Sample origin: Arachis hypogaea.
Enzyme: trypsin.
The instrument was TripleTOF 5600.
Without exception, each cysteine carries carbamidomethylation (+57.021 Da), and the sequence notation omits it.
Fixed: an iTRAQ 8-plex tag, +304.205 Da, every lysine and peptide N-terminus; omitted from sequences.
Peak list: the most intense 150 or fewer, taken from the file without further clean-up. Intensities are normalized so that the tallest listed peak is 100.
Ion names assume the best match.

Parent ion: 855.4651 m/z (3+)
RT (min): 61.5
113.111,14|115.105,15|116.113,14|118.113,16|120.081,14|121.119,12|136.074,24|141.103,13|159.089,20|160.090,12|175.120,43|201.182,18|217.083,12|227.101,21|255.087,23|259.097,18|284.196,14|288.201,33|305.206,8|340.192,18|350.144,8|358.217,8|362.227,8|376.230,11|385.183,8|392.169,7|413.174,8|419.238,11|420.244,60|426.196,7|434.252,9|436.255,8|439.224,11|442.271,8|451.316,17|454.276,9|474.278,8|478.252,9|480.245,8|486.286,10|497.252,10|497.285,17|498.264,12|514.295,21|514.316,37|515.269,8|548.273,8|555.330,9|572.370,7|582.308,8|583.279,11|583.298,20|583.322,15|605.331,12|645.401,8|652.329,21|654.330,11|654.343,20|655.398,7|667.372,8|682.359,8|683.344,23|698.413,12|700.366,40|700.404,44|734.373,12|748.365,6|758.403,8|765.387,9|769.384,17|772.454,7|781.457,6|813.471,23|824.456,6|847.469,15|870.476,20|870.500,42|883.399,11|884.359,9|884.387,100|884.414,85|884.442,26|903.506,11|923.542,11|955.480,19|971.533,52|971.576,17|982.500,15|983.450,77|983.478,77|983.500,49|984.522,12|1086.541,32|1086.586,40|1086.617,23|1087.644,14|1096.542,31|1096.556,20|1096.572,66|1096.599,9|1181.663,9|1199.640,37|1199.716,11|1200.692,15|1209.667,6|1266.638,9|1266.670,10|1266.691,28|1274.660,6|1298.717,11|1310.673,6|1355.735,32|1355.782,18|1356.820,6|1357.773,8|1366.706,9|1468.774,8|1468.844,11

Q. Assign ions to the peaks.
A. y1 = 175.120; y2 = 288.201; y4 = 514.295; y5 = 700.366; y6 = 813.471; y7 = 870.476; y8 = 971.533; y9 = 1086.541; y10 = 1199.640; y11 = 1298.717; y12 = 1355.735; y13 = 1468.844; b1 = 420.244; b2 = 583.298; b3 = 654.343; b5 = 884.387; b6 = 983.450; b7 = 1096.542; b9 = 1266.638; y5-H2O = 682.359; y5-NH3 = 683.344; int. IIG = 284.196; imm(Y) = 136.074; imm(W) = 159.089; tag reporter = 113.111; tag reporter = 115.105; tag reporter = 116.113; tag reporter = 118.113; tag reporter = 121.119

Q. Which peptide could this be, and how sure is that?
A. DYADDVIIGVLDTGIWPELR
Match probability: 99%
Other possibilities: none close

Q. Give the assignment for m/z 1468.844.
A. The peak at m/z 1468.844 is assigned to y13, which represents the last 13 residues (IGVLDTGIWPELR), charge 1+.

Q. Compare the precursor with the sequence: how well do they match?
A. Computed m/z 855.4565, giving +10.1 ppm error.

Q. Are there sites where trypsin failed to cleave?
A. It has none.

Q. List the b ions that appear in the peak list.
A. b1, b2, b3, b5, b6, b7 and b9.